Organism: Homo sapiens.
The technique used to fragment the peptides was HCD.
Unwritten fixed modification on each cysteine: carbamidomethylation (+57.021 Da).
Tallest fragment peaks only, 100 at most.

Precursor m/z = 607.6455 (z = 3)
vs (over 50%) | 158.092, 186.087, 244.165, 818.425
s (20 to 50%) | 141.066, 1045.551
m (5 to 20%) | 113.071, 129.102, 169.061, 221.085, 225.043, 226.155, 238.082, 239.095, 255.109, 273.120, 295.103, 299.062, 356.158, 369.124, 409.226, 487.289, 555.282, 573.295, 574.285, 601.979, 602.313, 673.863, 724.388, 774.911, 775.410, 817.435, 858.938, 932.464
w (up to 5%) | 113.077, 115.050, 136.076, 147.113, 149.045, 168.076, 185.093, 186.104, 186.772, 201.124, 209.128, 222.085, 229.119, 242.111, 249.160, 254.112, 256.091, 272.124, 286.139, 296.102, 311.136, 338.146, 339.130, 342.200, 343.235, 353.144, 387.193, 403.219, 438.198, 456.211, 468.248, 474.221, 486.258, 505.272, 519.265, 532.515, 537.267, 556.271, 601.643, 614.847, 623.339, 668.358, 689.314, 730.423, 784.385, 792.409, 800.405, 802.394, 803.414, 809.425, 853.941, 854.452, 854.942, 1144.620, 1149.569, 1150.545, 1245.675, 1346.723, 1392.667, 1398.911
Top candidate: NASTTTTVIDSKN[Deamidated]GSVPK 99%
Formula: C75H129N21O31 | Theoretical neutral mass: 1819.9163 Da | Precursor mass error: -0.9 ppm | Intensity explained: 70% | Stretches of unproven order: S11-K12, G14-S15
Fragment ions:
- 147.113: y1
- 244.165: y2
- 343.235: y3
- 487.289: y5
- 602.313: y6
- 817.435: y8
- 409.226: y8²⁺
- 932.464: y9
- 1045.551: y10
- 1144.620: y11
- 1245.675: y12
- 623.339: y12²⁺
- 1346.723: y13
- 673.863: y13²⁺
- 724.388: y14²⁺
- 774.911: y15²⁺
- 818.425: y16²⁺
- 853.941: y17²⁺
- 186.087: b2
- 273.120: b3
- 129.102: y1-H2O
- 226.155: y2-H2O
- 800.405: y8-NH3
- 809.425: y16-H2O²⁺
- 168.076: b2-H2O
- 169.061: b2-NH3
- 255.109: b3-H2O
- 256.091: b3-NH3
- 356.158: b4-H2O
- 158.092: a2
- 601.643: prec-H2O³⁺
- 601.979: prec-NH3³⁺
- 201.124: int(TV)
- 229.119: int(ID)
- 403.219: int(TTTV)
- 775.410: y15²⁺+i